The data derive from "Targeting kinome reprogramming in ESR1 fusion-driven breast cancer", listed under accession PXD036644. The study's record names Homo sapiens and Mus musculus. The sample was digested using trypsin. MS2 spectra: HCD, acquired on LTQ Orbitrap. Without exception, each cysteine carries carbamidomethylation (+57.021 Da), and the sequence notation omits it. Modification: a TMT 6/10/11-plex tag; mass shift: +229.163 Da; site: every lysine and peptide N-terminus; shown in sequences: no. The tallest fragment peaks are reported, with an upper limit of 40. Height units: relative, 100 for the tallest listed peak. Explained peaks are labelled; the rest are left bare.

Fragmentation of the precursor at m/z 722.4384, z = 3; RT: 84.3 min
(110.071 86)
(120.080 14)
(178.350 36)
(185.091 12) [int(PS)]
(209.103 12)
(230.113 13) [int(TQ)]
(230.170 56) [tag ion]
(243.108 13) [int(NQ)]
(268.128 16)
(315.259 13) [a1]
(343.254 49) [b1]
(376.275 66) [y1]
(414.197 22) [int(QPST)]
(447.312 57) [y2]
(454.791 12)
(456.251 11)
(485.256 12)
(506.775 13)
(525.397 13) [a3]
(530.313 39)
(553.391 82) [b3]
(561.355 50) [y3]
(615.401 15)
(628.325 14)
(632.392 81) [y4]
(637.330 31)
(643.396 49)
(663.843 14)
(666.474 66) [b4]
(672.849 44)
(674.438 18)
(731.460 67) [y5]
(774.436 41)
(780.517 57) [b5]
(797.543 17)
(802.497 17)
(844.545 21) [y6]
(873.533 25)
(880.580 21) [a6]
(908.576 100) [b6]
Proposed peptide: LPILNQPSTQIVANAK
Chance of being right: 99%
Competing matches: -
Theoretical neutral mass: 2164.2985 Da
Mass error: -2.4 ppm
Bond coverage: 11 of 15
From protein: Perilipin-2 (PLIN2, Q99541)
Species: Homo sapiens
Measured neutral mass: 2164.293 Da